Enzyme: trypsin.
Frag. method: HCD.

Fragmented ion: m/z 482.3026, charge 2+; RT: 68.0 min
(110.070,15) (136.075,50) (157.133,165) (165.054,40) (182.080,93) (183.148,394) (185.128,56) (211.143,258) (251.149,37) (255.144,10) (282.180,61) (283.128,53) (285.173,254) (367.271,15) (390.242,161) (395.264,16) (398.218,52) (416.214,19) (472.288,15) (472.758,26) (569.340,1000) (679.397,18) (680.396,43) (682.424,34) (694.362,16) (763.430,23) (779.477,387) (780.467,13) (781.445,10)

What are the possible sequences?
#1 ALPIPSLPR | 0.99

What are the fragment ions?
[(157.133, "a2+"), (183.148, "int. LP-CO"), (185.128, "b2+"), (211.143, "int. LP"), (255.144, "y2-NH3+"), (282.180, "b3+"), (285.173, "y5++"), (367.271, "a4+"), (390.242, "y7++"), (395.264, "b4+"), (472.288, "y4+"), (569.340, "y5+"), (682.424, "y6+"), (779.477, "y7+")]